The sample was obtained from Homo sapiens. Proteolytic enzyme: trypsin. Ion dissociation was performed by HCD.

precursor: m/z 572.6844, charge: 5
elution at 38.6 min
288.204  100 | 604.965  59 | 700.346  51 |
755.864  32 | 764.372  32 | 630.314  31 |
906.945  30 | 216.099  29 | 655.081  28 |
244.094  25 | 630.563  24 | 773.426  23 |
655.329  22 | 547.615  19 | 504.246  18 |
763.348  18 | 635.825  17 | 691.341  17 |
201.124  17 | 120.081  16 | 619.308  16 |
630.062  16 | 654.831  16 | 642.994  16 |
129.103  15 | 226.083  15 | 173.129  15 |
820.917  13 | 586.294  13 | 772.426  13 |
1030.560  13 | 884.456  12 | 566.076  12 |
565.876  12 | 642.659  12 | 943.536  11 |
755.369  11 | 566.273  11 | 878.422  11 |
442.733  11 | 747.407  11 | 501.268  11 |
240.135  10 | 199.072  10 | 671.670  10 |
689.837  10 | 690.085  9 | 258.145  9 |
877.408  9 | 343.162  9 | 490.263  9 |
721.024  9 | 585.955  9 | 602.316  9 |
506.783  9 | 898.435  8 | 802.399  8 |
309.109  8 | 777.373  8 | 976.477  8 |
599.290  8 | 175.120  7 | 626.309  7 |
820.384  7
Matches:
#1 NEVNDKFSIGDLQEEEKHKESDLR [99%]
Mods: none
Elemental formula: C120H191N35O46
Precursor error: +6.1 ppm
Share of listed intensity explained: 62%
Bond coverage: 17 of 23
Protein: MAP3K12-binding inhibitory protein 1 (MBIP, Q9NS73)
Position in protein: 113-136
Precursor neutral mass: 2858.386 Da
Explained peaks: y(2) at 288.204; y(15)³⁺ at 604.965; y(11)²⁺ at 700.346; y(12)-NH3²⁺ at 755.864; y(12)²⁺ at 764.372; y(15)²⁺ at 906.945; a(2) at 216.099; b(2) at 244.094; y(13)³⁺ at 547.615; y(10)²⁺ at 635.825; y(11)-H2O²⁺ at 691.341; int(SI) at 201.124; F immonium at 120.081; y(5) at 619.308; y(16)³⁺+i at 642.994; b(2)-H2O at 226.083; int(SI-CO) at 173.129; y(13)²⁺ at 820.917; y(14)³⁺+i at 586.294; y(7) at 884.456; y(16)³⁺ at 642.659; y(12)-H2O²⁺ at 755.369; y(7)²⁺ at 442.733; y(6) at 747.407; int(EK-H2O) at 240.135; y(17)³⁺ at 671.670; int(EK) at 258.145; b(3) at 343.162; y(4) at 490.263; y(14)³⁺ at 585.955; y(8)²⁺ at 506.783; y(15)-NH3²⁺ at 898.435; y(1) at 175.120